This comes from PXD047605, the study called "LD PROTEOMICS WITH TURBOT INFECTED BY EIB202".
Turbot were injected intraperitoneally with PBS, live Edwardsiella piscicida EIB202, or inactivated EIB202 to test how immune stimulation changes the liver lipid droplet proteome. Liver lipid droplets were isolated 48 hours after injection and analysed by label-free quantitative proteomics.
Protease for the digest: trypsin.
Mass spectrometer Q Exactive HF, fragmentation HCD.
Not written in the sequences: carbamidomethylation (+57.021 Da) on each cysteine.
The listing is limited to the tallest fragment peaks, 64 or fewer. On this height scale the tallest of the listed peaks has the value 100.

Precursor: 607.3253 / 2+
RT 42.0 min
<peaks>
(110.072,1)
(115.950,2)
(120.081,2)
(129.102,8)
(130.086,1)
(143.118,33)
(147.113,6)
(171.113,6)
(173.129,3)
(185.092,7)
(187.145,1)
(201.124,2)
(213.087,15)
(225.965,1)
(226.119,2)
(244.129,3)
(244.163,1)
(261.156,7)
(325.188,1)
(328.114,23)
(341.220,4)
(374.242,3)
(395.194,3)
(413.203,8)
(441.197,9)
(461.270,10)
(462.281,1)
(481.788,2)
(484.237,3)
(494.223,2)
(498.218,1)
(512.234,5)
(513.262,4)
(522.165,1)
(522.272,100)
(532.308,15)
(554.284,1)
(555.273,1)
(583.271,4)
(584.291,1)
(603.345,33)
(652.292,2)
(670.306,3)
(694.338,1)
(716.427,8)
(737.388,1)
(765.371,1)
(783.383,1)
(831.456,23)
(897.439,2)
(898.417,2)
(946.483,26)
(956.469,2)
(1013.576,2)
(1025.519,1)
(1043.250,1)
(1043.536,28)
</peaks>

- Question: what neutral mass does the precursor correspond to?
  From (m/z − 1.00728) × 2 we get 1212.636 Da.

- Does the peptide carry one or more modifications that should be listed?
  No.

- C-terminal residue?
  Lysine (K)

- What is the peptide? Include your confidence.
  GLPDDIAASLNK
How sure: near certain, 99%
Other contenders: n/a

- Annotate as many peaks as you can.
  m/z 129.102: y1-H2O
m/z 130.086: y1-NH3
m/z 143.118: a2
m/z 147.113: y1
m/z 171.113: b2
m/z 173.129: internal SL-CO
m/z 185.092: internal PD-CO
m/z 201.124: internal SL
m/z 213.087: internal PD
m/z 244.129: y2-NH3
m/z 261.156: y2
m/z 328.114: internal PDD
m/z 374.242: y3
m/z 441.197: internal LPDD
m/z 461.270: y4
m/z 498.218: b5
m/z 512.234: internal PDDIA
m/z 513.262: y10-H2O²⁺
m/z 522.272: y10²⁺
m/z 532.308: y5
m/z 583.271: internal PDDIAA
m/z 603.345: y6
m/z 716.427: y7
m/z 831.456: y8
m/z 946.483: y9
m/z 1025.519: y10-H2O
m/z 1043.536: y10

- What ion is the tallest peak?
  m/z 522.272 represents y10²⁺, namely the last 10 residues (PDDIAASLNK), charge 2+.

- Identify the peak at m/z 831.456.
  m/z 831.456 is labelled y8, which refers to the last 8 residues (DIAASLNK), charge 1+.

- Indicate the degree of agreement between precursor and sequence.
  theoretical_mz=607.3248; error=+0.8 ppm.